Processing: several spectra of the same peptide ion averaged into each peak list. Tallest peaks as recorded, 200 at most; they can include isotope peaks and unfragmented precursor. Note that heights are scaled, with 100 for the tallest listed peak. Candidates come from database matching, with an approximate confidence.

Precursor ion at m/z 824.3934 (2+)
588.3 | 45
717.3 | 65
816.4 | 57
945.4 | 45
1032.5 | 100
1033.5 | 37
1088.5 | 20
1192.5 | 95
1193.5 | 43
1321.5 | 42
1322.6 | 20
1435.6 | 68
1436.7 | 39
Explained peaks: 588.3 -> y4, 717.3 -> y5, 816.4 -> y6, 945.4 -> y7, 1032.5 -> y8, 1192.5 -> y9, 1321.5 -> y10, 1435.6 -> y11, 1033.5 -> y8+i, 1193.5 -> y9+i, 1322.6 -> y10+i, 1436.7 -> y11+i
What it could be:
- VINEC(cam)SEVENWLR: confident
Modified residues: carbamidomethylation on C5; Molecular formula: C70H110N20O24S; Monoisotopic mass: 1646.7723 Da; Backbone bonds with an ion: 8 of 12

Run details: The sample analysed here came from Zea mays. Method used for fragmentation: HCD. Low-resolution MS/MS; allow 0.5 m/z on fragment masses.